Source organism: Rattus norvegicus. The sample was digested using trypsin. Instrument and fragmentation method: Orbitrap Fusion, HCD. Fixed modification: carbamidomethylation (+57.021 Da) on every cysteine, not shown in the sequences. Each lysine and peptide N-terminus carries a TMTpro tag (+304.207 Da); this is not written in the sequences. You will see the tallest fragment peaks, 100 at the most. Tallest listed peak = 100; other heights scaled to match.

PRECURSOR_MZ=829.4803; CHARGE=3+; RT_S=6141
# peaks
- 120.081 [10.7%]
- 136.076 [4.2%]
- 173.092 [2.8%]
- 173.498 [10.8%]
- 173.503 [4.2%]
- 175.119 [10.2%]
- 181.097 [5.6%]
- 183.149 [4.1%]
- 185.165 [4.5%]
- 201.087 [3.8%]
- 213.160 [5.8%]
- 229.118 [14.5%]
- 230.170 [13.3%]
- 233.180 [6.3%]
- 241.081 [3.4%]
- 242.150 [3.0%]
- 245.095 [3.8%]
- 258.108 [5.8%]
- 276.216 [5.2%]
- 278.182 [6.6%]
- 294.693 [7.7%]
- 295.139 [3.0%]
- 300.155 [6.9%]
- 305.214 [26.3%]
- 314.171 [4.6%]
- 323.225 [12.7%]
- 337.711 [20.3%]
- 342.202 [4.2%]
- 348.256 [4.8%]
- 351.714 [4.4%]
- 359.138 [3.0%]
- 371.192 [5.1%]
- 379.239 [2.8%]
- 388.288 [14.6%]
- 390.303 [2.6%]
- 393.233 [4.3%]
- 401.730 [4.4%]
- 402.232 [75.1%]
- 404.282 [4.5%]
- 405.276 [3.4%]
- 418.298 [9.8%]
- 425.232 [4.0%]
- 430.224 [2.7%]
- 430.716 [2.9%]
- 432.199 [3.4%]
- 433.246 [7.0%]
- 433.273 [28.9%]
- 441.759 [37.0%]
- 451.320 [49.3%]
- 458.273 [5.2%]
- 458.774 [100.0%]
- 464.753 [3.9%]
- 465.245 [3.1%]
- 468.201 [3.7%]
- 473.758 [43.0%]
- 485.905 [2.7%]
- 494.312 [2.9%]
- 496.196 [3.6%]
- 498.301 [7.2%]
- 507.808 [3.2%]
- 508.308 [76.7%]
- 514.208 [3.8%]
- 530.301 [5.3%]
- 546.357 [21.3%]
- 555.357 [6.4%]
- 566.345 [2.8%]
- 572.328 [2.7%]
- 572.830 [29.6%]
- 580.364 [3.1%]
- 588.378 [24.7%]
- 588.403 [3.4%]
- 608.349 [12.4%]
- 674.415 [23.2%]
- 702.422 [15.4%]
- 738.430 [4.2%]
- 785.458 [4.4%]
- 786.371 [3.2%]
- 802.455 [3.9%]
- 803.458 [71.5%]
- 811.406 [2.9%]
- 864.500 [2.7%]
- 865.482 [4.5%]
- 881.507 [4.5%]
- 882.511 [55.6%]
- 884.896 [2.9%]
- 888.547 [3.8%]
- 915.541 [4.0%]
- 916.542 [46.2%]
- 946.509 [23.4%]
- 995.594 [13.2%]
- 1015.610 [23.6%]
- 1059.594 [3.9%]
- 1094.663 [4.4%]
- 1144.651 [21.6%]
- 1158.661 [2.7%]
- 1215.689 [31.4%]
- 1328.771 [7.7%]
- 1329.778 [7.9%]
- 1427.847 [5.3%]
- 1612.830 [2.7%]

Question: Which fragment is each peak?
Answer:
451.32 → y(1)
588.38 → y(2)
294.69 → y(2)++
702.42 → y(3)
351.71 → y(3)++
425.23 → y(4)++
946.51 → y(5)
473.76 → y(5)++
1059.59 → y(6)
530.30 → y(6)++
1158.66 → y(7)
433.27 → b(1)
546.36 → b(2)
674.42 → b(3)
803.46 → b(4)
916.54 → b(5)
1015.61 → b(6)
1144.65 → b(7)
1215.69 → b(8)
1328.77 → b(9)
1427.85 → b(10)
785.46 → y(4)-CH4SO
393.23 → y(4)-CH4SO++
882.51 → y(5)-CH4SO
441.76 → y(5)-CH4SO++
465.25 → y(5)-NH3++
995.59 → y(6)-CH4SO
498.30 → y(6)-CH4SO++
1094.66 → y(7)-CH4SO
405.28 → a(1)
888.55 → a(5)
300.16 → VEA internal
314.17 → EAI internal
342.20 → ELV internal
359.14 → PM(+15.99)N internal
371.19 → IQE internal
496.20 → PM(+15.99)NH internal
305.21 → cleaved tag
1329.78 → b(9) 13C

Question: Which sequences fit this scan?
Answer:
1) QIQELVEAIVLPM(+15.99)NHK - 0.99

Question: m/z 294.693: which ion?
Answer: m/z 294.693 is labelled y(2)++, which refers to the last 2 residues (HK), charge 2+.

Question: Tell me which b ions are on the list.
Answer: b1, b2, b3, b4, b5, b6, b7, b8, b9 and b10.

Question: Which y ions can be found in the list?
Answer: y1, y2, y3, y4, y5, y6 and y7.